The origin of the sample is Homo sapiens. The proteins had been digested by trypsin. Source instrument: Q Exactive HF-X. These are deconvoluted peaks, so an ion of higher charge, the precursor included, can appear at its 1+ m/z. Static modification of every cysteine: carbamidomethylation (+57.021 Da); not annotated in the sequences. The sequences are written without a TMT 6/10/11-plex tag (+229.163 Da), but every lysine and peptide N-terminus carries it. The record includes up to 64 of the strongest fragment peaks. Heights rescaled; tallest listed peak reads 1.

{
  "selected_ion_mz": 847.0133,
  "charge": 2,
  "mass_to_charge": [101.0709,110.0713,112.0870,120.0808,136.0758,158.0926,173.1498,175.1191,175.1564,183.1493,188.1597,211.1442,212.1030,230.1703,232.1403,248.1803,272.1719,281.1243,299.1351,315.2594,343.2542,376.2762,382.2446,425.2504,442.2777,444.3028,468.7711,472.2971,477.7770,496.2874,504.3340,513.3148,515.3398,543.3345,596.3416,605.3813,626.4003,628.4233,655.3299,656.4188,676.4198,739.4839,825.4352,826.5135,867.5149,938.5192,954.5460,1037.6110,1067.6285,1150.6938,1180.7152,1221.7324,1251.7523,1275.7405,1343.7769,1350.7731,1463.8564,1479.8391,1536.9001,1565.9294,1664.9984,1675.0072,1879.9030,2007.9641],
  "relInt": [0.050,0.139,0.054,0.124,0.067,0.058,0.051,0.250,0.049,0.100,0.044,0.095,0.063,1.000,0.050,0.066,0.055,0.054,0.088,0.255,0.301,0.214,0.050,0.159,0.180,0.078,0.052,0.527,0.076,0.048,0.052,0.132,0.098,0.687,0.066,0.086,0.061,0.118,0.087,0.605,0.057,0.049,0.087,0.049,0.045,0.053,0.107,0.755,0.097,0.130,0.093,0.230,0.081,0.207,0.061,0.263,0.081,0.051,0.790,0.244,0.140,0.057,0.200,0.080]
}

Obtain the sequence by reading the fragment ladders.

The precursor m/z of 847.0133 at charge 2+ translates to a neutral mass of 1692.012 Da.

Reading the y ions from the C-terminus, with water plus a proton (19.018) as the start:
y1 175.1191: +156.1013 = R
y2 232.1403: +57.0212 = G
y4 442.2777: +210.1374 = a gap (could be L/I + P, in either order)
y5 513.3148: +71.0371 = A
y6 626.4003: +113.0855 = L/I
y7 739.4839: +113.0836 = L/I
y8 826.5135: +87.0296 = S
y10 1037.6110: +211.0975 = a gap (could be N + P, in either order)
y11 1150.6938: +113.0828 = L/I
y12 1221.7324: +71.0386 = A
y13 1350.7731: +129.0407 = E
End of the y ladder to MH+: 342.25 = L/I with the terminal +229.16

Start at 1.007 (a proton) and follow the b series from the N-terminus:
b1 343.2542: +342.2469 = L/I with the terminal +229.16
b2 472.2971: +129.0429 = E
b3 543.3345: +71.0374 = A
b4 656.4188: +113.0843 = L/I
b6 867.5149: +211.0961 = a gap (could be N + P, in either order)
b7 954.5460: +87.0311 = S
b8 1067.6285: +113.0825 = L/I
b9 1180.7152: +113.0867 = L/I
b10 1251.7523: +71.0371 = A

From these steps alone: LEAL(211.0961 Da)SLLA(210.1374 Da)GR. Any L could be I.

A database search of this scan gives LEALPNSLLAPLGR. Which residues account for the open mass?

- PN: calculated 211.096, observed 211.0961
- PL: calculated 210.137, observed 210.1374
Whole peptide: calculated 1692.014 Da, measured 1692.012.

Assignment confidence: 0.99
Peak annotations: 112.0870 (imm(R-NH3)) | 158.0926 (y1-NH3+) | 175.1191 (y1+) | 183.1493 (int. LP-CO) | 211.1442 (int. LP) | 212.1030 (int. PN) | 230.1703 (tag ion) | 232.1403 (y2+) | 281.1243 (int. PNS-H2O) | 299.1351 (int. PNS) | 315.2594 (a1+) | 343.2542 (b1+) | 425.2504 (y4-NH3+) | 442.2777 (y4+) | 444.3028 (a2+) | 472.2971 (b2+) | 496.2874 (y5-NH3+) | 513.3148 (y5+) | 515.3398 (a3+) | 543.3345 (b3+) | 596.3416 (int. PNSLLA) | 626.4003 (y6+) | 628.4233 (a4+) | 656.4188 (b4+) | 739.4839 (y7+) | 826.5135 (y8+) | 867.5149 (b6+) | 954.5460 (b7+) | 1037.6110 (y10+) | 1067.6285 (b8+) | 1150.6938 (y11+) | 1180.7152 (b9+) | 1221.7324 (y12+) | 1251.7523 (b10+) | 1350.7731 (y13+)